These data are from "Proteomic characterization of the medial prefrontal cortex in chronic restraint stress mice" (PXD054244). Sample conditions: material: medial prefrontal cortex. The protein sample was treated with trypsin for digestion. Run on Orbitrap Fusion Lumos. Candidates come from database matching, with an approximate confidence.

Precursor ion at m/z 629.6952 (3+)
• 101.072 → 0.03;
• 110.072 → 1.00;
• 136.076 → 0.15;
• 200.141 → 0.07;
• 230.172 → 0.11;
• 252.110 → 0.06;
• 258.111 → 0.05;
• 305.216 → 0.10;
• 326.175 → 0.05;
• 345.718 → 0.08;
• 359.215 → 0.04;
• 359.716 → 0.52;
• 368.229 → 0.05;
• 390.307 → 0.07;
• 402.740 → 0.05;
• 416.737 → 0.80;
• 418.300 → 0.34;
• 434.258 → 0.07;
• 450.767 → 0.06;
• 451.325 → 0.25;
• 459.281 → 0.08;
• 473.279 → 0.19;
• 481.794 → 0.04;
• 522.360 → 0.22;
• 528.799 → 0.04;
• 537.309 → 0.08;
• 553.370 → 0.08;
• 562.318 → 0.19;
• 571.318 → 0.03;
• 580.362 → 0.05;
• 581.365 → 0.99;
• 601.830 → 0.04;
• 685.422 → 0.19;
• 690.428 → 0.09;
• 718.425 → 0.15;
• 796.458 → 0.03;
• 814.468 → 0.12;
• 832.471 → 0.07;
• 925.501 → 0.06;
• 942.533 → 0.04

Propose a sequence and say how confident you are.
1) [TMTpro]-LYHNLQEYAK[TMTpro] (confidence 99%)

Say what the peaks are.
- 101.07: immonium Q
- 110.07: immonium H
- 136.08: immonium Y
- 252.11: internal HN
- 258.11: internal QE
- 305.22: whole tag
- 359.72: b3^2
- 390.31: a1
- 416.74: b4^2
- 418.30: b1
- 451.33: y1
- 473.28: b5^2
- 522.36: y2
- 528.80: b6-NH3^2
- 537.31: b6^2
- 553.37: a2
- 581.37: b2
- 601.83: b7^2
- 685.42: y3
- 690.43: a3
- 718.43: b3
- 796.46: y4-H2O
- 814.47: y4
- 832.47: b4
- 925.50: y5-NH3
- 942.53: y5

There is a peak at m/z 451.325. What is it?
That's y1 at m/z 451.325, in other words the last residue (K), charge 1+.

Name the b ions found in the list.
b1, b2, b3, b4, b5, b6 and b7.